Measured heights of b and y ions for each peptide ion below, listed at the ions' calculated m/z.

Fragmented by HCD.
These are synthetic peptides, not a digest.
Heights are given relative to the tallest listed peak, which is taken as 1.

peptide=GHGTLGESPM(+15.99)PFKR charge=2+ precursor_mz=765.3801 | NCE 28
moz:175.119 abundance:0.390 annotation:y1
moz:195.088 abundance:1.000 annotation:b2
moz:252.109 abundance:0.290 annotation:b3
moz:353.157 abundance:0.440 annotation:b4
moz:466.241 abundance:0.550 annotation:b5
moz:523.262 abundance:0.110 annotation:b6
moz:547.335 abundance:0.210 annotation:y4
moz:639.829 abundance:0.090 annotation:y11^2
moz:652.305 abundance:0.320 annotation:b7
moz:668.340 abundance:0.400 annotation:y12^2
moz:694.370 abundance:0.070 annotation:y5
moz:736.869 abundance:0.160 annotation:y13^2
moz:739.337 abundance:0.330 annotation:b8
moz:791.423 abundance:0.310 annotation:y6
moz:878.455 abundance:0.370 annotation:y7
moz:983.425 abundance:0.070 annotation:b10
moz:1007.498 abundance:0.180 annotation:y8
moz:1064.519 abundance:0.610 annotation:y9
moz:1177.603 abundance:0.250 annotation:y10
moz:1278.651 abundance:0.090 annotation:y11
moz:1335.673 abundance:0.400 annotation:y12
moz:1355.641 abundance:0.140 annotation:b13

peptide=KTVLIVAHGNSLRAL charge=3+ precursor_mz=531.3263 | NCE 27
moz:132.102 abundance:0.020 annotation:y1
moz:230.150 abundance:0.070 annotation:b2
moz:329.218 abundance:0.030 annotation:b3
moz:359.240 abundance:0.020 annotation:y3
moz:431.779 abundance:0.090 annotation:b8^2
moz:434.243 abundance:0.230 annotation:y8^2
moz:442.302 abundance:0.030 annotation:b4
moz:460.290 abundance:0.040 annotation:b9^2
moz:469.762 abundance:0.090 annotation:y9^2
moz:472.324 abundance:0.010 annotation:y4
moz:517.311 abundance:0.040 annotation:b10^2
moz:519.296 abundance:0.150 annotation:y10^2
moz:555.386 abundance:0.040 annotation:b5
moz:559.356 abundance:0.040 annotation:y5
moz:560.827 abundance:0.010 annotation:b11^2
moz:575.838 abundance:0.260 annotation:y11^2
moz:632.380 abundance:0.390 annotation:y12^2
moz:654.455 abundance:0.030 annotation:b6
moz:673.399 abundance:0.100 annotation:y6
moz:681.914 abundance:0.640 annotation:y13^2
moz:725.492 abundance:0.110 annotation:b7
moz:730.421 abundance:0.370 annotation:y7
moz:732.438 abundance:1.000 annotation:y14^2
moz:867.480 abundance:0.130 annotation:y8
moz:938.517 abundance:0.110 annotation:y9
moz:1037.585 abundance:0.080 annotation:y10
moz:1150.669 abundance:0.020 annotation:y11
moz:1263.753 abundance:0.010 annotation:y12

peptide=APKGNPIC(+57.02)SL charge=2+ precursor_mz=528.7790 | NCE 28
moz:132.102 abundance:0.240 annotation:y1
moz:169.097 abundance:0.050 annotation:b2
moz:219.134 abundance:0.580 annotation:y2
moz:283.158 abundance:0.200 annotation:b6^2
moz:297.192 abundance:0.040 annotation:b3
moz:339.700 abundance:0.090 annotation:b7^2
moz:354.214 abundance:0.030 annotation:b4
moz:379.165 abundance:0.670 annotation:y3
moz:419.716 abundance:0.160 annotation:b8^2
moz:463.232 abundance:0.160 annotation:b9^2
moz:468.257 abundance:0.440 annotation:b5
moz:493.260 abundance:0.120 annotation:y9^2
moz:565.309 abundance:0.100 annotation:b6
moz:589.301 abundance:0.220 annotation:y5
moz:678.393 abundance:1.000 annotation:b7
moz:838.424 abundance:0.500 annotation:b8
moz:888.461 abundance:0.070 annotation:y8
moz:925.456 abundance:0.170 annotation:b9
moz:985.514 abundance:0.040 annotation:y9

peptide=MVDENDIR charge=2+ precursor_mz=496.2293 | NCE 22
moz:175.119 abundance:0.020 annotation:y1
moz:231.116 abundance:0.310 annotation:b2
moz:288.203 abundance:0.130 annotation:y2
moz:346.143 abundance:0.050 annotation:b3
moz:381.175 abundance:0.010 annotation:y6^2
moz:403.230 abundance:0.010 annotation:y3
moz:430.709 abundance:0.040 annotation:y7^2
moz:475.186 abundance:0.020 annotation:b4
moz:517.273 abundance:0.060 annotation:y4
moz:646.315 abundance:0.080 annotation:y5
moz:704.256 abundance:0.040 annotation:b6
moz:761.342 abundance:1.000 annotation:y6
moz:860.411 abundance:0.200 annotation:y7

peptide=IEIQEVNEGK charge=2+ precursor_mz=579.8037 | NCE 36
moz:147.113 abundance:0.030 annotation:y1
moz:204.134 abundance:0.230 annotation:y2
moz:243.134 abundance:1.000 annotation:b2
moz:333.177 abundance:0.130 annotation:y3
moz:356.218 abundance:0.040 annotation:b3
moz:402.198 abundance:0.020 annotation:y7^2
moz:447.220 abundance:0.440 annotation:y4
moz:458.740 abundance:0.010 annotation:y8^2
moz:546.288 abundance:0.300 annotation:y5
moz:675.331 abundance:0.440 annotation:y6
moz:803.389 abundance:0.280 annotation:y7
moz:916.473 abundance:0.310 annotation:y8
moz:1045.516 abundance:0.120 annotation:y9

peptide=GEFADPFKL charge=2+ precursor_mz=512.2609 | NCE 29
moz:132.102 abundance:0.250 annotation:y1
moz:187.071 abundance:0.600 annotation:b2
moz:260.197 abundance:0.300 annotation:y2
moz:310.176 abundance:0.020 annotation:y5^2
moz:334.140 abundance:0.470 annotation:b3
moz:405.177 abundance:0.070 annotation:b4
moz:407.265 abundance:0.070 annotation:y3
moz:419.229 abundance:0.230 annotation:y7^2
moz:504.318 abundance:0.960 annotation:y4
moz:520.204 abundance:0.060 annotation:b5
moz:617.257 abundance:0.020 annotation:b6
moz:619.345 abundance:0.500 annotation:y5
moz:690.382 abundance:0.550 annotation:y6
moz:764.325 abundance:0.110 annotation:b7
moz:837.451 abundance:1.000 annotation:y7

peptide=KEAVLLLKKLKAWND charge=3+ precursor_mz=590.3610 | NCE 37
moz:134.045 abundance:0.600 annotation:y1
moz:248.088 abundance:1.000 annotation:y2
moz:258.145 abundance:0.267 annotation:b2
moz:329.182 abundance:0.200 annotation:b3
moz:434.167 abundance:0.200 annotation:y3
moz:501.790 abundance:0.200 annotation:y8^2
moz:505.204 abundance:0.133 annotation:y4
moz:541.334 abundance:0.666 annotation:b5
moz:558.332 abundance:0.133 annotation:y9^2
moz:568.892 abundance:0.133 annotation:b10^2
moz:632.939 abundance:0.133 annotation:b11^2
moz:633.299 abundance:0.600 annotation:y5
moz:654.419 abundance:0.800 annotation:b6
moz:668.458 abundance:0.133 annotation:b12^2
moz:671.416 abundance:0.267 annotation:y11^2
moz:746.383 abundance:0.600 annotation:y6
moz:756.469 abundance:0.267 annotation:y13^2
moz:767.503 abundance:0.333 annotation:b7
moz:820.990 abundance:0.333 annotation:y14^2
moz:874.478 abundance:1.000 annotation:y7
moz:895.598 abundance:0.133 annotation:b8
moz:1002.573 abundance:0.666 annotation:y8
moz:1115.657 abundance:0.333 annotation:y9
moz:1228.741 abundance:0.133 annotation:y10

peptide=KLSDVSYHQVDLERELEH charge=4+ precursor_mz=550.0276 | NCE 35
moz:156.077 abundance:1.000 annotation:y1
moz:242.186 abundance:0.040 annotation:b2
moz:285.119 abundance:0.040 annotation:y2
moz:329.218 abundance:0.010 annotation:b3
moz:398.203 abundance:0.020 annotation:y3
moz:406.698 abundance:0.020 annotation:y6^2
moz:444.245 abundance:0.030 annotation:b4
moz:463.241 abundance:0.130 annotation:y7^2
moz:465.738 abundance:0.020 annotation:b8^2
moz:468.900 abundance:0.120 annotation:y11^3
moz:520.754 abundance:0.030 annotation:y8^2
moz:523.255 abundance:0.030 annotation:y12^3
moz:529.767 abundance:0.020 annotation:b9^2
moz:543.314 abundance:0.010 annotation:b5
moz:552.266 abundance:0.060 annotation:y13^3
moz:570.288 abundance:0.070 annotation:y9^2
moz:579.301 abundance:0.020 annotation:b10^2
moz:585.288 abundance:0.090 annotation:y14^3
moz:623.631 abundance:0.040 annotation:y15^3
moz:630.346 abundance:0.010 annotation:b6
moz:634.318 abundance:0.120 annotation:y10^2
moz:636.815 abundance:0.020 annotation:b11^2
moz:652.641 abundance:0.160 annotation:y16^3
moz:681.344 abundance:0.030 annotation:b17^3
moz:683.347 abundance:0.020 annotation:y5
moz:690.336 abundance:0.070 annotation:y17^3
moz:702.847 abundance:0.160 annotation:y11^2
moz:784.379 abundance:0.060 annotation:y12^2
moz:793.409 abundance:0.040 annotation:b7
moz:812.390 abundance:0.020 annotation:y6
moz:827.895 abundance:0.110 annotation:y13^2
moz:877.429 abundance:0.050 annotation:y14^2
moz:925.474 abundance:0.030 annotation:y7
moz:934.942 abundance:0.040 annotation:y15^2
moz:978.458 abundance:0.050 annotation:y16^2
moz:1040.501 abundance:0.040 annotation:y8
moz:1139.569 abundance:0.030 annotation:y9
moz:1267.628 abundance:0.020 annotation:y10

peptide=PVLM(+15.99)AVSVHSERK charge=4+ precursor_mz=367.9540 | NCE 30
moz:147.113 abundance:0.060 annotation:y1
moz:197.128 abundance:0.500 annotation:b2
moz:303.214 abundance:0.110 annotation:y2
moz:310.213 abundance:0.750 annotation:b3
moz:328.677 abundance:1.000 annotation:y5^2
moz:338.189 abundance:0.020 annotation:y9^3
moz:378.212 abundance:0.140 annotation:y6^2
moz:421.728 abundance:0.830 annotation:y7^2
moz:432.257 abundance:0.070 annotation:y3
moz:457.248 abundance:0.440 annotation:b4
moz:471.262 abundance:0.200 annotation:y8^2
moz:506.780 abundance:0.120 annotation:y9^2
moz:519.289 abundance:0.720 annotation:y4
moz:528.285 abundance:0.320 annotation:b5
moz:580.298 abundance:0.020 annotation:y10^2
moz:656.347 abundance:0.650 annotation:y5
moz:755.416 abundance:0.060 annotation:y6
moz:842.448 abundance:0.110 annotation:y7